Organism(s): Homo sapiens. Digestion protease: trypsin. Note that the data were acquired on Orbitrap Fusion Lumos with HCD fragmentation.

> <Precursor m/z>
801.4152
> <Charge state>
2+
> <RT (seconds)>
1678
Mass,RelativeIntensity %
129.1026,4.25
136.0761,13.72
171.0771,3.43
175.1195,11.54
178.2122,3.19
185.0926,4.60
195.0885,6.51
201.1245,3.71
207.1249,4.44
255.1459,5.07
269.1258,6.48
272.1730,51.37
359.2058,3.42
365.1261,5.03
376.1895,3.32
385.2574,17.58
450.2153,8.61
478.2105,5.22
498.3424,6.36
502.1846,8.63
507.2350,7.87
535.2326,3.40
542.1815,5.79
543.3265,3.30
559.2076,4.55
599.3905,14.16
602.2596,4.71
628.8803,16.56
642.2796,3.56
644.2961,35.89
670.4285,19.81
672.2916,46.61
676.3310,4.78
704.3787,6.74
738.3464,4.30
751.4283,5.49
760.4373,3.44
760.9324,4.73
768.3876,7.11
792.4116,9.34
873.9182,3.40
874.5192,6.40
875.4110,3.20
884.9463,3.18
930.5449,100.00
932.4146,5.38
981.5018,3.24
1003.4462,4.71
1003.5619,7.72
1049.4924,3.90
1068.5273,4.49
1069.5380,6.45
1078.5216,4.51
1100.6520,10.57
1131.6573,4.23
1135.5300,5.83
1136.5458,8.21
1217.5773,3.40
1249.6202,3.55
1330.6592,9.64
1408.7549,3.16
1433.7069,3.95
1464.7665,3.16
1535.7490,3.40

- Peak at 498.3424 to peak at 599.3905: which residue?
  Peak-to-peak difference 101.0481; matches threonine (T), residue mass 101.0477.

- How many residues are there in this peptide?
  Number of residues: 14.

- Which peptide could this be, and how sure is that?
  {"HGC[+47.9847]RGLPYATIIPR": 0.90}

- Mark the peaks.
  930.54	y8
272.17	y2
672.29	b6
644.30	a6
670.43	y6
385.26	y3
628.88	y11++
599.39	y5
136.08	Imm-Y
175.12	y1
1100.65	y10
1330.66	b12
792.41	precursor-H2O++
502.18	b4
704.38	y12++
195.09	b2
498.34	y4
542.18	b5-NH3
932.41	b8
478.21	internal C[+47.9847]RGL
255.15	y2-NH3
365.13	internal GC[+47.9847]R
1003.45	b9
559.21	b5
1217.58	b11
1464.77	y13

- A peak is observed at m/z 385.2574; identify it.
  The ion y3 gives the peak at m/z 385.2574; it corresponds to the last 3 residues (IPR), charge 1+.